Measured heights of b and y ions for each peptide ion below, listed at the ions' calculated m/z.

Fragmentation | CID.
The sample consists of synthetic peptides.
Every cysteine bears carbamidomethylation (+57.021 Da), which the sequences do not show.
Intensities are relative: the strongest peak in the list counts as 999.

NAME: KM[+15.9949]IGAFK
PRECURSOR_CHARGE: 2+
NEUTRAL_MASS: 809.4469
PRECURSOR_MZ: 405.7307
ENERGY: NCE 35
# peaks
682.359|999 [y6]
664.349|416 [b6]
535.324|416 [y5]
517.280|166 [b5]
422.240|125 [y4]
389.222|125 [b3]
365.218|874 [y3]
294.181|83 [y2]
276.138|125 [b2]
259.144|125 [b5++]
147.113|166 [y1]

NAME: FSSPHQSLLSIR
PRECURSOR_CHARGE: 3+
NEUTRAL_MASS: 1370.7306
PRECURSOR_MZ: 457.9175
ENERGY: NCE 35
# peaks
884.426|10 [b8]
816.494|20 [y7]
688.435|80 [y6]
612.838|599 [y11++]
601.403|60 [y5]
569.322|999 [y10++]
556.251|50 [b5]
525.806|300 [y9++]
499.259|60 [b9++]
488.319|350 [y4]
477.280|380 [y8++]
442.717|130 [b8++]
408.751|40 [y7++]
386.175|50 [b7++]
375.235|270 [y3]
344.721|60 [y6++]
342.659|60 [b6++]
322.140|10 [b3]
301.205|10 [y5++]
288.203|40 [y2]
244.663|60 [y4++]
235.108|270 [b2]
175.119|20 [y1]

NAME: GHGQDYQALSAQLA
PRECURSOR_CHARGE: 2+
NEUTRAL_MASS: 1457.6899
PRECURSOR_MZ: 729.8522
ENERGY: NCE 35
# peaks
1256.565|50 [b12]
1128.507|100 [b11]
1057.470|110 [b10]
970.438|430 [b9]
964.510|20 [y9]
857.354|100 [b8]
801.446|30 [y8]
786.317|90 [b7]
701.341|40 [y13++]
685.328|999 [b13++]
673.388|50 [y7]
658.258|70 [b6]
628.786|330 [b12++]
602.351|60 [y6]
564.757|60 [b11++]
529.239|30 [b10++]
495.195|50 [b5]
489.267|120 [y5]
485.723|20 [b9++]
402.235|20 [y4]
331.198|30 [y3]

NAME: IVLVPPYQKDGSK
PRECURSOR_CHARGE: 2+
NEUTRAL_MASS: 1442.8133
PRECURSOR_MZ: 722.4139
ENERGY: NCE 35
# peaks
1297.715|20 [b12]
1231.668|40 [y11]
1153.662|30 [b10]
1118.584|30 [y10]
1019.516|999 [y9]
922.463|40 [y8]
665.872|40 [y12++]
619.418|10 [b6]
616.338|100 [y11++]
559.796|40 [y10++]
522.365|10 [b5]
510.261|240 [y9++]
425.312|80 [b4]
326.244|180 [b3]
291.166|20 [y3]
213.160|40 [b2]

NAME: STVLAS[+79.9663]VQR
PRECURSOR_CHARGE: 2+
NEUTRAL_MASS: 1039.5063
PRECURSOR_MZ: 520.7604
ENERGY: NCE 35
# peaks
866.402|70 [b8]
852.434|160 [y7]
753.365|519 [y6]
738.343|60 [b7]
640.281|729 [y5]
639.275|20 [b6]
569.244|400 [y4]
477.244|60 [y8++]
472.277|999 [b5]
426.721|949 [y7++]
402.246|120 [y3]
401.239|280 [b4]
377.186|120 [y6++]
320.644|10 [y5++]
303.178|190 [y2]
288.155|200 [b3]
285.126|20 [y4++]
189.087|60 [b2]
175.119|120 [y1]

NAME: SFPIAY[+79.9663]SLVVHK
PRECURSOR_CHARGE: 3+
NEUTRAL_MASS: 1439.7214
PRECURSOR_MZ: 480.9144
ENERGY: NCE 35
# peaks
603.818|999 [y10++]
555.291|10 [y9++]
463.231|10 [y7++]
235.108|80 [b2]

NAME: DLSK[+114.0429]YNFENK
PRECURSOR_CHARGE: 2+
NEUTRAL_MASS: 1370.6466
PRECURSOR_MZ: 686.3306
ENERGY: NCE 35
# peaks
1225.548|50 [b9]
1143.543|160 [y8]
1111.505|110 [b8]
1056.511|120 [y7]
982.463|90 [b7]
835.394|70 [b6]
814.373|699 [y6]
721.352|110 [b5]
651.310|300 [y5]
572.275|999 [y8++]
558.288|90 [b4]
537.267|190 [y4]
528.759|170 [y7++]
390.198|70 [y3]
316.150|30 [b3]
261.156|120 [y2]
229.118|40 [b2]

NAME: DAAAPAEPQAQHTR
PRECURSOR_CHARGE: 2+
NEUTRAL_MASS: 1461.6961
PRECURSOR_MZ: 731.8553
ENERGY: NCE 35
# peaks
1288.592|20 [b13]
1205.602|20 [y11]
1187.544|20 [b12]
1134.565|460 [y10]
1050.485|20 [b11]
1037.512|40 [y9]
966.475|70 [y8]
922.427|10 [b10]
837.433|529 [y7]
723.331|190 [b8]
674.342|120 [y13++]
638.823|90 [y12++]
626.278|120 [b7]
612.321|30 [y5]
603.305|240 [y11++]
594.276|20 [b12++]
567.786|999 [y10++]
541.284|40 [y4]
519.260|10 [y9++]
497.235|20 [b6]
483.741|30 [y8++]
419.220|20 [y7++]
413.226|70 [y3]
329.146|60 [b4]
276.167|20 [y2]
258.108|90 [b3]

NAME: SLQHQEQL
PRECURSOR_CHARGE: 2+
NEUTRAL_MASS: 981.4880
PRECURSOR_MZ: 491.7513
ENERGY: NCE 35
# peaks
851.401|170 [b7]
782.379|90 [y6]
723.342|240 [b6]
654.321|30 [y5]
594.299|30 [b5]
517.262|10 [y4]
466.241|60 [b4]
448.235|20 [y7++]
426.204|999 [b7++]
391.693|30 [y6++]
389.203|10 [y3]
362.175|50 [b6++]
329.182|10 [b3]
260.160|80 [y2]
201.123|60 [b2]

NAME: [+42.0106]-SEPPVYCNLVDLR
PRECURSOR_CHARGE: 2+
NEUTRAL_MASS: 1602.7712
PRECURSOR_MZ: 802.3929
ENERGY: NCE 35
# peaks
1429.667|20 [b12]
1345.693|10 [y11]
1248.641|20 [y10]
1201.556|30 [b10]
1102.487|20 [b9]
1052.519|80 [y8]
889.456|70 [y7]
875.360|20 [b7]
737.872|90 [y12++]
729.425|30 [y6]
715.330|40 [b6]
673.350|999 [y11++]
615.382|20 [y5]
552.266|30 [b5]
502.298|20 [y4]
403.230|30 [y3]
288.203|30 [y2]

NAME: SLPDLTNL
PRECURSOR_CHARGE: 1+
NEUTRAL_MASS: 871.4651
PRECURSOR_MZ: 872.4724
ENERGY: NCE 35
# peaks
741.378|70 [b7]
672.356|999 [y6]
627.335|110 [b6]
526.287|60 [b5]
460.277|20 [y4]